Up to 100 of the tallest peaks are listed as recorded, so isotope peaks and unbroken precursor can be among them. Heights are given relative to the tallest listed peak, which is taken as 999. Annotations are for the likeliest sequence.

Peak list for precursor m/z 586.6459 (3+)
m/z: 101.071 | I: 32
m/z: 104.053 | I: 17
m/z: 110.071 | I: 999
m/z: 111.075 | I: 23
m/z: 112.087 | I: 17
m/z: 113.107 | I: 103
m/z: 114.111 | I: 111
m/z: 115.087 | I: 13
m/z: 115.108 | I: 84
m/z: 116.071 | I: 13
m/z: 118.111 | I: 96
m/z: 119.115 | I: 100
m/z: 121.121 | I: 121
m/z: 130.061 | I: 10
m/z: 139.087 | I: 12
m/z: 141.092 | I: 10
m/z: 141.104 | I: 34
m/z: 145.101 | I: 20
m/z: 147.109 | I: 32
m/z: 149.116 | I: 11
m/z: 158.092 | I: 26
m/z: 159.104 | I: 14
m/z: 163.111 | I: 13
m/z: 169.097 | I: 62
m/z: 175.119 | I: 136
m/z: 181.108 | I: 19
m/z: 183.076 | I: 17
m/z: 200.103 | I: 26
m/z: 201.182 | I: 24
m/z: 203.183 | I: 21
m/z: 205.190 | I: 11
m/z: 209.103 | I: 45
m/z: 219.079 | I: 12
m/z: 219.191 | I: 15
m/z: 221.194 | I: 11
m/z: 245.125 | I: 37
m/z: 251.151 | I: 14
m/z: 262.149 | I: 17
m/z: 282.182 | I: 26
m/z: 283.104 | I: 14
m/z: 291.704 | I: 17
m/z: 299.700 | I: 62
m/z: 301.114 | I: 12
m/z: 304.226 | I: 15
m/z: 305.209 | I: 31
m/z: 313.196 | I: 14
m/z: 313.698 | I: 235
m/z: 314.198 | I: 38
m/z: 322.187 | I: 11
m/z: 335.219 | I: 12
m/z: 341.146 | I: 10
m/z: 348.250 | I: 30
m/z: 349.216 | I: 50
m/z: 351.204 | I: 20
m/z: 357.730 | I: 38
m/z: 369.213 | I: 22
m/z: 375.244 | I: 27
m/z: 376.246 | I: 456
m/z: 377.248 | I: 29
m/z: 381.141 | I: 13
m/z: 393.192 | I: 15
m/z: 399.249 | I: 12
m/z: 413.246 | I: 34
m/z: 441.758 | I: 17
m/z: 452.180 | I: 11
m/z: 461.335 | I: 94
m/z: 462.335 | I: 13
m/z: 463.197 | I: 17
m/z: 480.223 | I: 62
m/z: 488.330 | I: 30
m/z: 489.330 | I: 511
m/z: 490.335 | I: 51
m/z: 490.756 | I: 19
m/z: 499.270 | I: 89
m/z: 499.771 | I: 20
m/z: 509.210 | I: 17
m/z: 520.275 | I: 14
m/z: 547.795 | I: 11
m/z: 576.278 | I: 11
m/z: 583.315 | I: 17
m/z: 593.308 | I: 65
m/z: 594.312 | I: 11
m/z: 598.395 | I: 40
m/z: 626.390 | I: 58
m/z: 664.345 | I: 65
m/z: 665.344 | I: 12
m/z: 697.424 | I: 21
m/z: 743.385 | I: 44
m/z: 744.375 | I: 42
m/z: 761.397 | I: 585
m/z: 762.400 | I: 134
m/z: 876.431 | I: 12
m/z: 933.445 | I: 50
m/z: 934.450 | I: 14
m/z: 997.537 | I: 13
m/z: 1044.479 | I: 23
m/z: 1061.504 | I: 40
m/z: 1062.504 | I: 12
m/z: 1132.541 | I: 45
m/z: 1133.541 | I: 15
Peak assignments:
mz,ion
101.071,immonium Q
104.053,immonium M
110.071,immonium H
111.075,immonium H iso1
112.087,immonium R-NH3
113.107,reporter ion
114.111,reporter ion
115.108,reporter ion
118.111,reporter ion
119.115,reporter ion
121.121,reporter ion
158.092,y1-NH3
169.097,internal-PA
175.119,y1
181.108,internal-HA-CO
200.103,internal-AQ
209.103,internal-HA
219.079,internal-SM
245.125,y2-NH3
251.151,internal-LH
262.149,y2
282.182,internal-PAL
301.114,internal-QGD
313.698,b3(2+)
314.198,b3(2+) iso1
322.187,internal-LHA
341.146,internal-GDPA
348.250,a1
349.216,b4(2+)
369.213,internal-PALS
376.246,b1
377.248,b1 iso1
393.192,y3
413.246,b5(2+)
441.758,b6(2+)
461.335,a2
462.335,a2 iso1
463.197,y4-NH3
480.223,y4
489.330,b2
490.335,b2 iso1
490.756,b7-NH3(2+)
499.270,b7(2+)
499.771,b7(2+) iso1
547.795,b8(2+)
576.278,y5-NH3
583.315,b9(2+)
593.308,y5
594.312,y5 iso1
598.395,a3
626.390,b3
664.345,y6
665.344,y6 iso1
697.424,b4
743.385,y7-H2O
744.375,y7-NH3
761.397,y7
762.400,y7 iso1
876.431,y8
933.445,y9
934.450,y9 iso1
997.537,b7
1044.479,y10-NH3
1061.504,y10
1062.504,y10 iso1
1132.541,y11
1133.541,y11 iso1
Call: [iTRAQ8plex]-ALHAQGDPALSMSR, 0.99
Molecular formula: C67[13C]7H124N23[15N]O23S
Matched intensity: 89%
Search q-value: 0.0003

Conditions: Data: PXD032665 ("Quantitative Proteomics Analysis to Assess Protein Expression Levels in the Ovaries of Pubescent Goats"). Source organism: Capra hircus. Conditions of this sample: strain: Anhui white goat; material: ovary; itraq mix: prepubertal and pubertal ovaries. For digestion, trypsin was used. The instrument was Q Exactive HF.